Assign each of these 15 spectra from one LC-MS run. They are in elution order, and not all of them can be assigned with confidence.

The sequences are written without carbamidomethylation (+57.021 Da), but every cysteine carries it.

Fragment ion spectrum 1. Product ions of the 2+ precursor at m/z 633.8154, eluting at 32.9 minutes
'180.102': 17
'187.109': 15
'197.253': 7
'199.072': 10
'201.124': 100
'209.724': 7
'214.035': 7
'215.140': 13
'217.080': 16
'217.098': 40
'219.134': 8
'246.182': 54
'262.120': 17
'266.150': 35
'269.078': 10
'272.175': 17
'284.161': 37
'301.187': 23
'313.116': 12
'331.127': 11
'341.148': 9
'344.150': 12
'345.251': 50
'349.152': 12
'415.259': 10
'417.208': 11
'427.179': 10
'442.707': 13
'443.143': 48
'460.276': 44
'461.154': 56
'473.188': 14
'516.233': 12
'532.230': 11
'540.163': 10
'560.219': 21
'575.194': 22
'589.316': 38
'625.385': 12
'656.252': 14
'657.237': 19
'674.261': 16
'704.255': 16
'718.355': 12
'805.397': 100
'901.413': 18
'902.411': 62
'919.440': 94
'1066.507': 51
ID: SLFNSEEDVVK
Posterior probability: 99%
Formula: C55H87N13O21; Cleavage: one end was not made by the enzyme; Order not fixed by the main ion series: S1-L2, V10-K11
Fragment annotation: int(SE-H2O) (199.072); b2 (201.124); int(SE) (217.080); y2 (246.182); int(FN) (262.120); int(NSE-H2O) (313.116); int(NSE) (331.127); y3 (345.251); int(FNS) (349.152); y4 (460.276); int(SEED) (461.154); int(EEDV) (473.188); y5 (589.316); y6 (718.355); y7 (805.397); y8-NH3 (902.411); y8 (919.440); y9 (1066.507)

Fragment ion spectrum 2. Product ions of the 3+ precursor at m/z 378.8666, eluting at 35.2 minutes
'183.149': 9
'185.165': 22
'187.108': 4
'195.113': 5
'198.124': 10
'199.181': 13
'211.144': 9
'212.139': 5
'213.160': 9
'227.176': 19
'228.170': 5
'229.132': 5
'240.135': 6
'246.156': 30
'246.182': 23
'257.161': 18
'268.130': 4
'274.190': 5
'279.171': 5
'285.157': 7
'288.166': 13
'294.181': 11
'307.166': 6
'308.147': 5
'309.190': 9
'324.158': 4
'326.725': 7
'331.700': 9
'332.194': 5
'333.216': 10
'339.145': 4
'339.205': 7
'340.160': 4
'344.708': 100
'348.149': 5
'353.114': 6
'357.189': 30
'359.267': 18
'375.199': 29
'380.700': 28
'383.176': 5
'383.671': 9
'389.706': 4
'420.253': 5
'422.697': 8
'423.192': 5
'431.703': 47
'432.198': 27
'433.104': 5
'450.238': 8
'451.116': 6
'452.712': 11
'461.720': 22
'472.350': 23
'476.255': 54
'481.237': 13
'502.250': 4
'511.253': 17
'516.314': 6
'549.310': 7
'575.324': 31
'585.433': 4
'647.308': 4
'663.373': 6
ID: LVPIIADEAR with a calcium ion in place of two protons (+37.947 Da); the site is not settled
Posterior probability: 40%
Lower-ranked matches: another sequence or form, 60%
Fragment annotation: a2 (185.165); b2 (213.160); y2-NH3 (229.132); y2 (246.156); y8^3 (308.147); y3-H2O (357.189); y3 (375.199); y8-H2O^2 (452.712); y8^2 (461.720); y9-H2O^2 (502.250); y9^2 (511.253)

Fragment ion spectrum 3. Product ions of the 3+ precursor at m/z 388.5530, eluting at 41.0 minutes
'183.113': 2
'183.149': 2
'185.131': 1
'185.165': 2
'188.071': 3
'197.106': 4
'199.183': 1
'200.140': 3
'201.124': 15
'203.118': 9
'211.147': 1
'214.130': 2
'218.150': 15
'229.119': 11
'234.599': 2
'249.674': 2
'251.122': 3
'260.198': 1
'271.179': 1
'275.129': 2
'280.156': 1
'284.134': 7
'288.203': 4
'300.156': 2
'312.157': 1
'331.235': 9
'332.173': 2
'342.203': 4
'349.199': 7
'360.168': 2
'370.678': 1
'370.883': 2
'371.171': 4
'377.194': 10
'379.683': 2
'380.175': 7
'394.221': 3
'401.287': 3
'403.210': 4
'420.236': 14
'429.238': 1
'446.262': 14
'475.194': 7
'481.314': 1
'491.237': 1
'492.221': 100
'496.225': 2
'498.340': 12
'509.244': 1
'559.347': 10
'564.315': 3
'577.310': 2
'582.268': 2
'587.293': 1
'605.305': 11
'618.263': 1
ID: RGYDILDLAK
Posterior probability: 99%
Formula: C52H86N14O16; Cleavage: one end was not made by the enzyme; Order not fixed by the main ion series: R1-G2, A9-K10
Fragment annotation: int(LA) (185.131); b2-NH3 (197.106); y2-H2O (200.140); y2-NH3 (201.124); b2 (214.130); y2 (218.150); int(DI) (229.119); int(DLA) (300.156); y3 (331.235); int(DIL) (342.203); a3 (349.199); b3-NH3 (360.168); b3 (377.194); y4-NH3 (429.238); y4 (446.262); b4-NH3 (475.194); b4 (492.221); y5 (559.347); a5 (577.310); b5-H2O (587.293); b5 (605.305)

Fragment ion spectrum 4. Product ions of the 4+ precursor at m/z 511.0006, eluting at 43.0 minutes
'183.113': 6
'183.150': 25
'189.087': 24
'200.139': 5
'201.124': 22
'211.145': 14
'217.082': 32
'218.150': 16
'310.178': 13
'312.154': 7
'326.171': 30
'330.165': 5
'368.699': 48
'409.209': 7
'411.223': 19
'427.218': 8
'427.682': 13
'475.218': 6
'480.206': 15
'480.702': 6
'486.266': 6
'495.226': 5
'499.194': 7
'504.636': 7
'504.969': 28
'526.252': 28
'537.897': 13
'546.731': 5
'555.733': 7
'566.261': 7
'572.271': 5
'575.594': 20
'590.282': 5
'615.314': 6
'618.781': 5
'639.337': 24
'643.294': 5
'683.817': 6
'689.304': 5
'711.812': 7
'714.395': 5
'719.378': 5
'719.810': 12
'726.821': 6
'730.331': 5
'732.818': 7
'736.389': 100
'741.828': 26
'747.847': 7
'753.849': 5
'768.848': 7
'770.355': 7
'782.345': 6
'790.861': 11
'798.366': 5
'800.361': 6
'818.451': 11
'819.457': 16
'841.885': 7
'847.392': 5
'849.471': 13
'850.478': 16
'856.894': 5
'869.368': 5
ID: ISELSEGQIDTLRDEVAK and a calcium ion in place of two protons (+37.947 Da), position not fixed by the fragments
Posterior probability: 40%
Lower-ranked matches: another sequence or form, 60%
Fragment annotation: b2-H2O (183.113); y2-H2O (200.139); b2 (201.124); y2 (218.150); b3-H2O (312.154); b3 (330.165); y17^3 (643.294); y13-NH3^2 (747.847); y14-H2O^2 (790.861); b14^2 (798.366)

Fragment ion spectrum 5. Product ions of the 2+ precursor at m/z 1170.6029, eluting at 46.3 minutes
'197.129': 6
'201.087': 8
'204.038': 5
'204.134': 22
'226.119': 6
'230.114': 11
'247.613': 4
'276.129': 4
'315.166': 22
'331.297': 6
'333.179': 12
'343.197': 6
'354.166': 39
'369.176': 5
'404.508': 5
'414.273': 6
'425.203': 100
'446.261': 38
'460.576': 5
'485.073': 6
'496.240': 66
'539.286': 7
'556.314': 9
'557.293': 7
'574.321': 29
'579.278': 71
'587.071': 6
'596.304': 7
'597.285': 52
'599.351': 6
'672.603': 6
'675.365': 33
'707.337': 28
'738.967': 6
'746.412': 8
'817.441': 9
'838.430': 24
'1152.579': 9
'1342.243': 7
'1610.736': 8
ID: FSGVSTGACIGHVGPEALAGGPIGK at M+1
Posterior probability: 45%
Lower-ranked matches: another sequence or form, 55%
Fragment annotation: y2 (204.134); int(TGA) (230.114); y4 (414.273); int(PEALAG) (539.286); b6 (579.278); y7 (599.351); b8 (707.337)

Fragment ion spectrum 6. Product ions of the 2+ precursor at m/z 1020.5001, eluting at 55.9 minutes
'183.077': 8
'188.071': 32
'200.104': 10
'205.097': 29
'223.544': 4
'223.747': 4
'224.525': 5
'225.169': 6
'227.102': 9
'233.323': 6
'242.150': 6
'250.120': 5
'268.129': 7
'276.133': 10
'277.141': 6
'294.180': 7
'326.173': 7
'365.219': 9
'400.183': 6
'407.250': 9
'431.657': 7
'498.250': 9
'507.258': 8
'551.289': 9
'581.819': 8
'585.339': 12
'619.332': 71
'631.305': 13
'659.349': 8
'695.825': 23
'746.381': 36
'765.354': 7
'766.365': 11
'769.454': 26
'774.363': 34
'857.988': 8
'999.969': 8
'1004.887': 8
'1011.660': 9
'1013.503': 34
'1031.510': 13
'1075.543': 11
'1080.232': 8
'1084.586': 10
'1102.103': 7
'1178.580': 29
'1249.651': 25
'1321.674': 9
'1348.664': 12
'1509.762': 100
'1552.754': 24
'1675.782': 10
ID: IHRPDPLMDADEVADAFK
Posterior probability: 90%
Formula: C89H138N24O29S; Cleavage: one end was not made by the enzyme; Order not fixed by the main ion series: I1-R3, P4-D5, P6-D9, A10-D11, A14-D15, F17-K18
Fragment annotation: y2 (294.180); int(DPL) (326.173); y3 (365.219); b3 (407.250); y5 (551.289); b5 (619.332); b11^2 (631.305); b12^2 (695.825); b9 (1075.543); b15 (1675.782)

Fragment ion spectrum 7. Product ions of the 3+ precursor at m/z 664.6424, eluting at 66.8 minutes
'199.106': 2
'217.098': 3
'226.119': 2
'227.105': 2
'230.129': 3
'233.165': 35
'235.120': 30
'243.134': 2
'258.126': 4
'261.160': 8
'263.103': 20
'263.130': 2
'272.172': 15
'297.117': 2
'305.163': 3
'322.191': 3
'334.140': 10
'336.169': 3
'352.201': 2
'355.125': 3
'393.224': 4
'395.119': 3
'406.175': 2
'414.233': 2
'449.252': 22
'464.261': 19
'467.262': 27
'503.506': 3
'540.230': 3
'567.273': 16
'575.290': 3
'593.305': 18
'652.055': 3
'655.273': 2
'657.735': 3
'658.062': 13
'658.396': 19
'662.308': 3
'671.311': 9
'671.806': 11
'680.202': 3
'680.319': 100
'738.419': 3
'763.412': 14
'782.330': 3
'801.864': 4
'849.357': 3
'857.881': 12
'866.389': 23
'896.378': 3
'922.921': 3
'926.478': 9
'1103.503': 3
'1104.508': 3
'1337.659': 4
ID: FIEQDPEGQYGLEAAFR with a sodium ion in place of a proton (+21.982 Da) (unlocalised)
Posterior probability: 90%
Fragment annotation: a2 (233.165); b2 (261.160); y2-NH3 (305.163); y2 (322.191); y3 (393.224); int(EQD(na)) (395.119); int(GQYG) (406.175); y4 (464.261); y5-H2O (575.290); y5 (593.305); b5 (655.273); y7 (763.412); y14^2 (801.864); y15-NH3^2 (857.881); y15^2 (866.389); y16^2 (922.921); y8 (926.478); y12 (1337.659)

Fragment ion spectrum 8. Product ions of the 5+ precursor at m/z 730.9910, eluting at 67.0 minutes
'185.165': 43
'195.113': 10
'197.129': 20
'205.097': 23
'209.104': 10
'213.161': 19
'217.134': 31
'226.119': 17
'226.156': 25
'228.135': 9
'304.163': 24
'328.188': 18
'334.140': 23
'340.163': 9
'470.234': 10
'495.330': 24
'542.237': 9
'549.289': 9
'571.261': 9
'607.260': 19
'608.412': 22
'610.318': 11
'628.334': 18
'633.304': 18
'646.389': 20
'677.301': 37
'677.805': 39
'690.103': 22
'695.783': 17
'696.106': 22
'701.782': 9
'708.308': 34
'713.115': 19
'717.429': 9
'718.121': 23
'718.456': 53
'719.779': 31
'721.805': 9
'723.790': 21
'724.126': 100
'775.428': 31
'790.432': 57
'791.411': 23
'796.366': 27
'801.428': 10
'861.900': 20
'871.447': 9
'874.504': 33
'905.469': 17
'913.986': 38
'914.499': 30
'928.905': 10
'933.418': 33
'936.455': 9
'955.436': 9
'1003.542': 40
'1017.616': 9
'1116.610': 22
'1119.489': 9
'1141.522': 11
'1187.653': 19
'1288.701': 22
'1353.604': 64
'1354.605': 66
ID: KPVVALESTIISHGM(ox)PFPQNAQTAIEVEETIRK at M+1
Posterior probability: 90%
Formula: C161H265N43O51S; Order not fixed by the main ion series: K1-P2, V3-A5, E7-I10, I11-M15, P16-F17, P18-Q19, N20-Q22, E29-K33
Fragment annotation: b2 (226.156); int(PQN) (340.163); b5 (495.330); b6 (608.412); y5 (646.389); y6 (775.428); b15^2 (790.432); y14^2 (801.428); y23^3 (871.447); y7 (874.504); y16-NH3^2 (905.469); y16^2 (913.986); y8 (1003.542); y9 (1116.610); y10 (1187.653); y11 (1288.701)

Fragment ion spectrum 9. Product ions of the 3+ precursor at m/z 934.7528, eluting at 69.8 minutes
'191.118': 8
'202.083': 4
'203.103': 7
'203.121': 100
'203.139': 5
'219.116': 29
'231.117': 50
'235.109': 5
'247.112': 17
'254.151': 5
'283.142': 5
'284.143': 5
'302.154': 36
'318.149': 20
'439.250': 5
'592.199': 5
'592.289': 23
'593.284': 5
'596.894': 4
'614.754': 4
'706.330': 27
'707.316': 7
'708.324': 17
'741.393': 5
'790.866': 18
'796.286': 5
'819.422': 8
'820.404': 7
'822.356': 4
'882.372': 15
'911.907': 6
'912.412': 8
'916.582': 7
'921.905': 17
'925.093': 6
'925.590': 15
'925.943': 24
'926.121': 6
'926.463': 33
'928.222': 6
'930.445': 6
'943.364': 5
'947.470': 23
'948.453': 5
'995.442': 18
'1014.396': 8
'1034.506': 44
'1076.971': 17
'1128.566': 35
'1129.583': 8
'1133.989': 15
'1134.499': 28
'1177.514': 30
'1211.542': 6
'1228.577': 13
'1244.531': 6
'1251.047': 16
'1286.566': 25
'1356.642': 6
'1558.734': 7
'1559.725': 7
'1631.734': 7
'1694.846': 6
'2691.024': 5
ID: MVAFSNYFFDTTQGHSQINGCTVR + a sodium ion in place of a proton (+21.982 Da) (site open)
Posterior probability: 90%
Fragment annotation: int(SN) (202.083); int(TT) (203.103); a2 (203.121); b2 (231.117); int(FS) (235.109); b3-H2O (284.143); b3 (302.154); y5 (592.289); y6 (706.330); y7 (819.422); y16^2 (921.905); y8-NH3 (930.445); y8 (947.470); y17^2 (995.442); y9 (1034.506); y18^2 (1076.971); y19^2 (1133.989); b20^2 (1134.499); y20^2 (1177.514); y11-NH3 (1211.542); y11 (1228.577); y21^2 (1251.047); y22^2 (1286.566); y12 (1356.642); y14 (1558.734); y14 isotope (1559.725)

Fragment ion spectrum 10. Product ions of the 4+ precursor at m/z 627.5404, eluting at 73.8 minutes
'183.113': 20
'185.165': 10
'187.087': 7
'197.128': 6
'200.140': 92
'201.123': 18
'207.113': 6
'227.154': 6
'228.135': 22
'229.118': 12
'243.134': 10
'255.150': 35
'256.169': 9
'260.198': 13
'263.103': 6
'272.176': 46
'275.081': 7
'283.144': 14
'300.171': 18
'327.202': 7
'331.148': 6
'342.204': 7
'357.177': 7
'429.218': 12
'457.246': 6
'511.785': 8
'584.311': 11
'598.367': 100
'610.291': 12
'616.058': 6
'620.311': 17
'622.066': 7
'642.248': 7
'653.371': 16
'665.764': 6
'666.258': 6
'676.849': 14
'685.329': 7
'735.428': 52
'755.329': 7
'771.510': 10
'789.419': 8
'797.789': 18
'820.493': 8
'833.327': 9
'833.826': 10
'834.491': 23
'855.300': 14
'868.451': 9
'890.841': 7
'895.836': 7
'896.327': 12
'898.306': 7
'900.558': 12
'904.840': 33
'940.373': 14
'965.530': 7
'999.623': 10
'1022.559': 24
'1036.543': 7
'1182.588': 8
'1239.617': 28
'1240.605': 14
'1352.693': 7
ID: NIVDGNHQMEPGMPESFNVLLK with a calcium ion in place of two protons (+37.947 Da); the site is not settled
Posterior probability: 40%
Lower-ranked matches: another sequence or form, 60%
Fragment annotation: a2 (200.140); b2 (228.135); y2 (260.198); b3 (327.202); b12^2 (665.764); y7 (820.493)

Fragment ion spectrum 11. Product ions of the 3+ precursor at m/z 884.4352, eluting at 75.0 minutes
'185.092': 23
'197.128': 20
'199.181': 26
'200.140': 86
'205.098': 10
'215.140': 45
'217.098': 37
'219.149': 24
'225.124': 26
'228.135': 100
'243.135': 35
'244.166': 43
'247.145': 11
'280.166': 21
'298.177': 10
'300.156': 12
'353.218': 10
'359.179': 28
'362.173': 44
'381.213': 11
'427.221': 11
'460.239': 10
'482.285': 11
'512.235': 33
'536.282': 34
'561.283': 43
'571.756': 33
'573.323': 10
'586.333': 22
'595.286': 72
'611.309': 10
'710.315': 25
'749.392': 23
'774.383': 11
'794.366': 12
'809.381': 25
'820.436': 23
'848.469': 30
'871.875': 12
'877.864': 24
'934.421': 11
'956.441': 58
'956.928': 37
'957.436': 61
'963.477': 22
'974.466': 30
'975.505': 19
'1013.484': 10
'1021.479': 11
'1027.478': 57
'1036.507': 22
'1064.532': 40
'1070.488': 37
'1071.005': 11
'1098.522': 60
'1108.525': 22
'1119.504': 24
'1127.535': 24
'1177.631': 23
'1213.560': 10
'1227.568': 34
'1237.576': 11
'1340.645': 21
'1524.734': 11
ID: ELGVINIGGAGTITVDGQCYEIGHR and a sodium ion in place of a proton (+21.982 Da), position not fixed by the fragments
Posterior probability: 40%
Lower-ranked matches: another sequence or form, 60%
Fragment annotation: a2 (215.140); b2-H2O (225.124); b2 (243.135); b3 (300.156); b4-H2O (381.213); y4 (482.285); y6 (774.383); y7 (934.421); y18^2 (956.928); y18^2 isotope (957.436); y19^2 (1013.484); y20^2 (1070.488); y9 (1119.504)

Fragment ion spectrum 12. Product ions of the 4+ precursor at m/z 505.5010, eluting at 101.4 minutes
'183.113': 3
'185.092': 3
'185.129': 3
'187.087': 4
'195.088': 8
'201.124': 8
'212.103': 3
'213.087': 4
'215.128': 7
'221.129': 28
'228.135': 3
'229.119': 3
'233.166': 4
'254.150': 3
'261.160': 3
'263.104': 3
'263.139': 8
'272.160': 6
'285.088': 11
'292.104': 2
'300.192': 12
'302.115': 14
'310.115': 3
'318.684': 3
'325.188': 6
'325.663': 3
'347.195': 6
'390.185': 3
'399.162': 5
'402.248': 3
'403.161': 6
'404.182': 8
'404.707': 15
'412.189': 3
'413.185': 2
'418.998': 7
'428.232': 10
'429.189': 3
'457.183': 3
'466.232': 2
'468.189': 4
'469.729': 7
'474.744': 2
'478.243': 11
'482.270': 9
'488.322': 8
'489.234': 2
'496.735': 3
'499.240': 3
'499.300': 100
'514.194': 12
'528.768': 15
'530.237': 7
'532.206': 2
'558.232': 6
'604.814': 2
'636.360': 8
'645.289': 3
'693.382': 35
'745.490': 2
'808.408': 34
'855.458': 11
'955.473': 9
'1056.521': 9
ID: ETWDLFGITFDGHPNLR at M+1
Posterior probability: 99%
Formula: C93H132N24O27; Order not fixed by the main ion series: E1-D4, F6-I8, N15-R17
Fragment annotation: int(GH) (195.088); int(DL-CO) (201.124); int(PN) (212.103); b2-H2O (213.087); int(NL) (228.135); int(DL) (229.119); int(LF-CO) (233.166); int(GIT-H2O) (254.150); int(LF) (261.160); int(FD) (263.104); int(GIT) (272.160); int(WD) (302.115); int(DGH) (310.115); y5^2 (318.684); int(PNL) (325.188); y6^2 (347.195); y3 (402.248); int(TWD) (403.161); y7^2 (404.707); int(FDGH) (457.183); y8-NH3^2 (469.729); y8^2 (478.243); y4-NH3 (482.270); y4 (499.300); b4-H2O (514.194); y9^2 (528.768); b4 (532.206); y11-H2O^2 (604.814); y5 (636.360); b5 (645.289); y6 (693.382); y7 (808.408); y8 (955.473); y9 (1056.521)

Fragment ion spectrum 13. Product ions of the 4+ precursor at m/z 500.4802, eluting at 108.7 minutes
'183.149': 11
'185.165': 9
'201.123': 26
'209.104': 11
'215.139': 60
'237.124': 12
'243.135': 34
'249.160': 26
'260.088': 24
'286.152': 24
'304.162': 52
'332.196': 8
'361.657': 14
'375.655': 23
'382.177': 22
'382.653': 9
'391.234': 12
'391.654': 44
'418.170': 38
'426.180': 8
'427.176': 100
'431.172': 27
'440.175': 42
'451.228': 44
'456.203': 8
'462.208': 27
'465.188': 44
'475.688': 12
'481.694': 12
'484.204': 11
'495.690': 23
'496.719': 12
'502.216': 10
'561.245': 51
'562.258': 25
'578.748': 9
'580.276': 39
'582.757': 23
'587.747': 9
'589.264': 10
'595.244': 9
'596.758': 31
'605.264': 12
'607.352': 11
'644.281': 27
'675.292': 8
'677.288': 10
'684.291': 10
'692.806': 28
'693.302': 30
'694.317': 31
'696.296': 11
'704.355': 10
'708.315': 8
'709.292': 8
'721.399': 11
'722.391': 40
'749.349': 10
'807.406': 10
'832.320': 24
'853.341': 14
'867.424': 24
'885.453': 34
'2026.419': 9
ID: LESGDLPLEEALNEFER with a calcium ion in place of two protons (+37.947 Da) (unlocalised)
Posterior probability: 90%
Fragment annotation: a2 (215.139); b2 (243.135); int(SGD) (260.088); y2-H2O (286.152); y2 (304.162); y3 (451.228); b5-H2O (484.204); b5 (502.216); y4-H2O (562.258); y4 (580.276); y9^2 (587.747); y10^2 (644.281); y5-NH3 (677.288); y11-NH3^2 (684.291); y11^2 (692.806); y11^2 isotope (693.302); y5 (694.317); y12^2 (749.349); y6 (807.406)

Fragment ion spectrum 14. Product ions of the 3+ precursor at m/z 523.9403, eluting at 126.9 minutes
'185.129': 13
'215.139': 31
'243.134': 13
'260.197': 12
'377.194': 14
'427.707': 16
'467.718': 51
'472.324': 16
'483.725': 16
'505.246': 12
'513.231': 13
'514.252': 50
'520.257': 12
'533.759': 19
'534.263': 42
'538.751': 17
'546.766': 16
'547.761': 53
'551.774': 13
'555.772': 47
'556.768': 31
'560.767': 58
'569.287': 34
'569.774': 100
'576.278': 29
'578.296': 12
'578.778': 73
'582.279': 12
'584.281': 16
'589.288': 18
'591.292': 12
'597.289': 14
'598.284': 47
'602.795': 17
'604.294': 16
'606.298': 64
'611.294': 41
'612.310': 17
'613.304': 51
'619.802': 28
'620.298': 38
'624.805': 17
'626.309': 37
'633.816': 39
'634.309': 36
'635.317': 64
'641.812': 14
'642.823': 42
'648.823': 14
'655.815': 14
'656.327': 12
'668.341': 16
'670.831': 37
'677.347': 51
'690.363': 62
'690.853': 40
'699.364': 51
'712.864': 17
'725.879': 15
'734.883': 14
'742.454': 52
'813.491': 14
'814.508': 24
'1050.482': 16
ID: TAIESALTALETALK and a calcium ion in place of two protons (+37.947 Da), position not fixed by the fragments
Posterior probability: 35%
Lower-ranked matches: another sequence or form, 65%
Fragment annotation: y2 (260.197); y11^2 (578.296); y12-H2O^2 (633.816); y12-NH3^2 (634.309); y12^2 (642.823); y13-H2O^2 (690.363); y13-NH3^2 (690.853); y13^2 (699.364); y14-H2O^2 (725.879); y14^2 (734.883)

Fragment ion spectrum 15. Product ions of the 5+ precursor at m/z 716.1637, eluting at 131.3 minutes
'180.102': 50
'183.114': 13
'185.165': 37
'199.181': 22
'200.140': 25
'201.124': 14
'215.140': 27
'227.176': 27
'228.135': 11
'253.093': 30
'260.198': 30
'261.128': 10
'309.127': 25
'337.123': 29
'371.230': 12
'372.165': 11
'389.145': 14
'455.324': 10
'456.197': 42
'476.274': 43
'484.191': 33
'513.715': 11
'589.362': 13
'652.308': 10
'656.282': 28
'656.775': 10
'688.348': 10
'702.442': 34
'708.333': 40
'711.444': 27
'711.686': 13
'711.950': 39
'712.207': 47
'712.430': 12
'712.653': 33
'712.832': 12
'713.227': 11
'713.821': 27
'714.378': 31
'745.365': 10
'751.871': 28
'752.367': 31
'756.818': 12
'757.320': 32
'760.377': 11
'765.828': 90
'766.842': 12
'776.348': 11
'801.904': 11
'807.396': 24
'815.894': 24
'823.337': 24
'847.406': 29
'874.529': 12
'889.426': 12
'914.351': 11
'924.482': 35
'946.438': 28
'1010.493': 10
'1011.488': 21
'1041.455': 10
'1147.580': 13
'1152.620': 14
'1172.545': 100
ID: unknown

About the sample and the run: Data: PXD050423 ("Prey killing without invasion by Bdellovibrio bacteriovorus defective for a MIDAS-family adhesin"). Recorded for this sample: organism: Escherichia coli prey with Bdellovibrio bacteriovorus predator; strain: B. bacteriovorus HD100 Δbd0875 on E. coli S17-1; material: empty bdelloplasts enriched by Percoll gradient; genotype: predator deletion of bd0875 (MIDAS adhesin). The peptides come from proteins digested with trypsin. Acquisition details: instrument Q Exactive, fragmentation HCD.